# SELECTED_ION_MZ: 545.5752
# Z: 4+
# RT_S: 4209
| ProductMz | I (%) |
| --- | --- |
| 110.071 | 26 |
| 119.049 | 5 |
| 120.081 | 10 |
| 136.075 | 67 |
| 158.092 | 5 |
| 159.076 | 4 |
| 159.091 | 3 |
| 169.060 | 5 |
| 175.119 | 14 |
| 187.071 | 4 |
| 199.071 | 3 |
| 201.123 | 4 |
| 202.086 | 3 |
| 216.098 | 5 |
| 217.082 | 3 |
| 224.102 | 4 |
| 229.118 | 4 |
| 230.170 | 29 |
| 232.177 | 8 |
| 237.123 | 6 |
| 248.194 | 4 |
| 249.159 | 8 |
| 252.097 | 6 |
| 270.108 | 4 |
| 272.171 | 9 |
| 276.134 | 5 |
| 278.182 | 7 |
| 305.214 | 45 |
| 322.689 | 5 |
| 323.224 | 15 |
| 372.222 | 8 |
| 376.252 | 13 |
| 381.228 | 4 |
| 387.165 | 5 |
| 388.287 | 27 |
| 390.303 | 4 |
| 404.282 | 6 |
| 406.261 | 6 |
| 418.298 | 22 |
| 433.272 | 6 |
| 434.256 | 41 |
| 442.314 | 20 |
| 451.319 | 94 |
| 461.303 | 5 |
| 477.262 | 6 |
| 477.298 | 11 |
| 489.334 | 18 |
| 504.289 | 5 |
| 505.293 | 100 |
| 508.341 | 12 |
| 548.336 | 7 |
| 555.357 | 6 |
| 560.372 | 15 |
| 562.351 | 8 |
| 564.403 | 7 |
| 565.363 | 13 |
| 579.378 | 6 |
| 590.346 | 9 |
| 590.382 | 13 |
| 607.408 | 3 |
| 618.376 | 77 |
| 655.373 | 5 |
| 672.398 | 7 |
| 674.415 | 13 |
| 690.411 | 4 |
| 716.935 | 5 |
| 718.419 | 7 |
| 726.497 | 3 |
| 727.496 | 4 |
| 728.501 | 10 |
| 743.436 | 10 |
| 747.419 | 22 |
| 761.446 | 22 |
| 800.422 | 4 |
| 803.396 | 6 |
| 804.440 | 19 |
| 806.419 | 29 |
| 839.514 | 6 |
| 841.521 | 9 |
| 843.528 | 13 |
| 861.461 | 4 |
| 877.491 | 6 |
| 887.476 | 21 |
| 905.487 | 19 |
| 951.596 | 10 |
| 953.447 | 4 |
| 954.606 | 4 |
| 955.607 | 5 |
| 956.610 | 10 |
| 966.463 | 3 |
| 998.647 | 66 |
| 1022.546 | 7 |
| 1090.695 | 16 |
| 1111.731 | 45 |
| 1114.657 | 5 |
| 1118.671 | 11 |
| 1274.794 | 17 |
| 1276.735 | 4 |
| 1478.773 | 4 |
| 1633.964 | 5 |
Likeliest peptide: [+304.2071]-EAIEGTYIDK[+304.2071]K[+304.2071]
ID confidence: 0.99
Also possible: n/a
Precursor error: -0.0 ppm; Share of listed intensity explained: 53%; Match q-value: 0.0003; Measured neutral mass: 2178.272 Da; Residues whose order the peaks leave open: none
Fragment ions: 136.075 (immonium Y), 159.076 (int(GT)), 169.060 (int(EG-H2O)), 187.071 (int(EG)), 201.123 (int(ID-CO)), 229.118 (int(ID)), 305.214 (cleaved tag), 406.261 (a1+), 434.256 (b1+), 442.314 (y2++), 451.319 (y1+), 477.298 (a2+), 505.293 (b2+), 548.336 (int(DK[+304.2071])), 590.382 (a3+), 618.376 (b3+), 716.935 (y7++), 747.419 (b4+), 804.440 (b5+), 877.491 (a6+), 887.476 (b6-H2O+), 905.487 (b6+), 998.647 (y3+), 1111.731 (y4+), 1274.794 (y5+)

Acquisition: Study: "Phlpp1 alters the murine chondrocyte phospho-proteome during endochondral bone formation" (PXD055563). Taxon: Mus musculus. The digestion used trypsin. For these measurements the instrument was Orbitrap Fusion Lumos.